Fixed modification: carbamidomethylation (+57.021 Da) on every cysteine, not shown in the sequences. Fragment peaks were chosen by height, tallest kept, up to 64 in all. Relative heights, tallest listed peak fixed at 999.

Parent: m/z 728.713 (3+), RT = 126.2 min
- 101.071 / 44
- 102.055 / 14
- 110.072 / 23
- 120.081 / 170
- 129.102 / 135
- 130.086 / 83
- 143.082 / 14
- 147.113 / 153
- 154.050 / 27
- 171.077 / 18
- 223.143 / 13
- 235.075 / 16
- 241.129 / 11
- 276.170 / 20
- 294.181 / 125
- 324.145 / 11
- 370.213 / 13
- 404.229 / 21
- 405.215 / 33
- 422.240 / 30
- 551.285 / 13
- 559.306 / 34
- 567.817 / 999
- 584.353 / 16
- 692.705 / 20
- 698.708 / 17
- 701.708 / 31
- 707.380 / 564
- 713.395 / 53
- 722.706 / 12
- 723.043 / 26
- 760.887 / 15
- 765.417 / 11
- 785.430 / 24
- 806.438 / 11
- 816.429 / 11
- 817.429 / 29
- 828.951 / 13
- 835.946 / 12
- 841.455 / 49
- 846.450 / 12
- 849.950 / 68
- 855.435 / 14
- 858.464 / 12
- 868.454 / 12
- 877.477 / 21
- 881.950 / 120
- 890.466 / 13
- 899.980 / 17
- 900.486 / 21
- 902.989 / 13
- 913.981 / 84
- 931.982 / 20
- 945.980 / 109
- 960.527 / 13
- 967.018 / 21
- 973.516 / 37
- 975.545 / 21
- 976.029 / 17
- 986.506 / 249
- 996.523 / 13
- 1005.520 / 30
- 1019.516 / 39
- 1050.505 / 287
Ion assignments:
147.113	y1
294.181	y2
422.240	y3
551.285	y4
806.438	y7
877.477	y8
567.817	y10^2
235.075	b2
1050.505	b10
760.887	b15^2
817.429	b16^2
881.950	b17^2
945.980	b18^2
1019.516	b19^2
129.102	y1-18
130.086	y1-17
276.170	y2-18
404.229	y3-18
405.215	y3-17
559.306	y10-17^2
846.450	y15-17^2
902.989	y16-17^2
967.018	y18-17^2
171.077	b2-64
986.506	b10-64
707.380	p-64^3
722.706	p-18^3
723.043	p-17^3
143.082	int(AA)
101.071	imm. Q
102.055	imm. E
120.081	imm. F
Peptide call: SM[+15.9949]GAIVRGFDTRAAALEQFK, 90%
Formula: C95H154N28O29S | Calculated monoisotopic mass: 2183.1157 Da | Explained intensity: 82% | Cleavages seen: 9 of 19 | Protein's organism: Homo sapiens | Stretches of unproven order: S1-M2, G3-D10, T11-R12

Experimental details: Species: Homo sapiens. Conditions of this sample: method: Q Exactive, LC-MS/MS. Protease used: trypsin. Fragmentation method: HCD.